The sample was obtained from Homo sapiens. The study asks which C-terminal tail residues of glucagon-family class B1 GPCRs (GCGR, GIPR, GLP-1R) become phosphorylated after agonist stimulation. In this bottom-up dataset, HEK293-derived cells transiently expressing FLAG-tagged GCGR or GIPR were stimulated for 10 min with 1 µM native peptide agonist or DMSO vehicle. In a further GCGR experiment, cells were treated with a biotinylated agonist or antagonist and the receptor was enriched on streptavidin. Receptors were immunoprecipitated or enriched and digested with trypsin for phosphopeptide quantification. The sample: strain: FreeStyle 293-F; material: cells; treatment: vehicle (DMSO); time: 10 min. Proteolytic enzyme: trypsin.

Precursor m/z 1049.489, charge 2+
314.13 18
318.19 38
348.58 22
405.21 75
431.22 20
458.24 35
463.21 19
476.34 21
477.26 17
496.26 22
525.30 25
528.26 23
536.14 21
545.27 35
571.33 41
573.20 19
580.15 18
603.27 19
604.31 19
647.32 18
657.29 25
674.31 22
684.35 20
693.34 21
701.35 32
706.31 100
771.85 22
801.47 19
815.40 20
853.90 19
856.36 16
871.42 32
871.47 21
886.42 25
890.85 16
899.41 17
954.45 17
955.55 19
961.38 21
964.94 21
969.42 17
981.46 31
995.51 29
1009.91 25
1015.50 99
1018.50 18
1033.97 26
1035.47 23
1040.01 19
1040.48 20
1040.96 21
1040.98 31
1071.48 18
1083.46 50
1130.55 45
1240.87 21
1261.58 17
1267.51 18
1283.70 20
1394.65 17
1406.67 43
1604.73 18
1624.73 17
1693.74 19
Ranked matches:
#1 [Carbamidomethyl]-LFSASEFEDPLVGEDTER - 40%
#2 anything else - 60%
Peaks accounted for: 318.19 (b2), 405.21 (b3), 458.24 (b4-H2O), 545.27 (b5-H2O), 674.31 (b6-H2O), 706.31 (y6), 1015.50 (y9), 1040.48 (precursor-H2O++), 1040.98 (precursor-NH3++), 1083.46 (b9), 1130.55 (y10), 1406.67 (y12), 1604.73 (y14-H2O), 1693.74 (b15)